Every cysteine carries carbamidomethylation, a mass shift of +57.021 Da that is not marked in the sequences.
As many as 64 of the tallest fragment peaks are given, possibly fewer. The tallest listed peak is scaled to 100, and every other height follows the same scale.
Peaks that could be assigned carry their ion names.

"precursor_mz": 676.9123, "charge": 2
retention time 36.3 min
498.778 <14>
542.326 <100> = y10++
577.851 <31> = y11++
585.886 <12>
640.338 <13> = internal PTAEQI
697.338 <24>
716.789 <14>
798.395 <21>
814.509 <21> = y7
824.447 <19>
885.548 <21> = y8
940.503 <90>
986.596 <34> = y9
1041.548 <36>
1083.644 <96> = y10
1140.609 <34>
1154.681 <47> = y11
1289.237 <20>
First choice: VVAPTAEQILAIK, probability 90%
Modified residues: none
Elemental formula: C62H109N15O18
Theoretical neutral mass: 1351.8075 Da
Backbone bonds with an ion: 5 of 12
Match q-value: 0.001
Measured neutral mass: 1351.810 Da
Order taken from the database: E7-K13

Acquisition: The specimen is from Arabidopsis thaliana. Sample details: strain: Col-0; time: 2.5 weeks growth; medium: soil, 16 hour photoperiod. Digestion enzyme: trypsin. Instrument for these spectra: Q Exactive.